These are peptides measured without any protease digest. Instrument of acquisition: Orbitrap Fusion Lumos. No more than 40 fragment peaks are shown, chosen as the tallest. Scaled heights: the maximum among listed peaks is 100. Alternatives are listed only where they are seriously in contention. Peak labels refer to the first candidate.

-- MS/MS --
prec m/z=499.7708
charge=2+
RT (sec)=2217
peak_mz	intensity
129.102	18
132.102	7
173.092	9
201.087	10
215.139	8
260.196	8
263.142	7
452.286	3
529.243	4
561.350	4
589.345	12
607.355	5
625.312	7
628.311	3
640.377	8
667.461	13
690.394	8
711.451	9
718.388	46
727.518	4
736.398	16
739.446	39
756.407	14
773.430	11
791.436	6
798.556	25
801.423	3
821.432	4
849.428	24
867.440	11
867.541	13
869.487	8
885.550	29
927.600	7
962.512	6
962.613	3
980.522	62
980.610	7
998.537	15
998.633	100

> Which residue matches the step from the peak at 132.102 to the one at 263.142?
Here the gap is 131.040, a match for methionine (M) with its residue mass of 131.040.

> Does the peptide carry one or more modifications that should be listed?
No, none to report.

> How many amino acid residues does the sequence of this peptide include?
Length: 8 residues.

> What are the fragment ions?
y1 +L (132.102); y2 +M (263.142); y4 +HE (529.243); y5 +V (628.311); y6 +K (756.407); y7 +L (869.487); b5 (607.355); b6 +E (736.398); b7 +M (867.440); b4-H2O (452.286); b5-H2O (589.345); b6-H2O (718.388); b7-H2O (849.428); a2 (215.139); parent (998.537)

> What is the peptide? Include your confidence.
ELKVHEML
Est. probability: 0.99

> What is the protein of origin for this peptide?
NudC domain-containing protein 3 (NUDCD3, Q8IVD9), residues 324 to 331.

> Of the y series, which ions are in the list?
y1, y2, y4, y5, y6 and y7.

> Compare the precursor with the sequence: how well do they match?
Theoretical m/z = 499.7706, thus error = +0.4 ppm.